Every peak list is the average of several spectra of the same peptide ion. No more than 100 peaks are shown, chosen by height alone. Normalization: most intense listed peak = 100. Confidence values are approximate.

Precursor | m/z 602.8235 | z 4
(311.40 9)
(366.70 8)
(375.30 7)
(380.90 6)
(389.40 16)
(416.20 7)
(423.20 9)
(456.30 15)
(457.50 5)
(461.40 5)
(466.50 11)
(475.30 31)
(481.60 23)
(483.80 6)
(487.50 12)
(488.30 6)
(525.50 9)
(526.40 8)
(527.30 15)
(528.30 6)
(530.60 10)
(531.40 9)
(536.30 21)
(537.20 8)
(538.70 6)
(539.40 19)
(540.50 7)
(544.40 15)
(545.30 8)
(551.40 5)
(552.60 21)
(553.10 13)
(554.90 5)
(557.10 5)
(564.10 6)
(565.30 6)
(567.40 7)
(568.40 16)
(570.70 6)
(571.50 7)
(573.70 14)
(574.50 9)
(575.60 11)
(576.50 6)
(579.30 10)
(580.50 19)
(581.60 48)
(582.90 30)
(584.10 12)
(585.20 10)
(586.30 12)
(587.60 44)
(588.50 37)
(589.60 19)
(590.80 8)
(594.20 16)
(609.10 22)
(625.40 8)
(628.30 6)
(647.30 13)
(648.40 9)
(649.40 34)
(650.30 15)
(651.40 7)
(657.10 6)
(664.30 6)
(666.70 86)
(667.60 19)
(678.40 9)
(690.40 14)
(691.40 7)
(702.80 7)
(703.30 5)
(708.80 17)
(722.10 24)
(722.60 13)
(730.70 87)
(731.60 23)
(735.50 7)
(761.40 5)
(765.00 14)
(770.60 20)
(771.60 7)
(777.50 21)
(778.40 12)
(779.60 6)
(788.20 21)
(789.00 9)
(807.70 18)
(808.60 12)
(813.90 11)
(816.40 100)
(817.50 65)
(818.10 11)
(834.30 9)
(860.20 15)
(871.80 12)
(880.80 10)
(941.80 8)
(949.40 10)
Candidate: VWHILQGDQDLREQYAPLVK
Estimated confidence: 99%
Calculated mass: 2407.2648 Da | Intensity explained: 40% | Bonds covered: 11 of 19 | Protein's organism: Escherichia coli | Residues whose order the peaks leave open: V1-H3, L11-Q14, P17-K20
What each peak is: 389.40 -> b6^2, 423.20 -> b3, 456.30 -> y4, 475.30 -> b8^2, 527.30 -> y5, 528.30 -> y5 M+1, 536.30 -> b4, 537.20 -> b4 M+1, 587.60 -> y15^3, 609.10 -> y10^2, 649.40 -> b5, 650.30 -> b5 M+1, 666.70 -> y11^2, 690.40 -> y6, 691.40 -> y6 M+1, 730.70 -> y12^2, 777.50 -> b6, 778.40 -> b6 M+1, 788.20 -> y13^2, 816.40 -> y14^2, 860.20 -> b14^2, 880.80 -> y15^2, 949.40 -> b8

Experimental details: The sample was sourced from Escherichia coli. Ions fragmented via CID. Fragment tolerance: 0.5 m/z.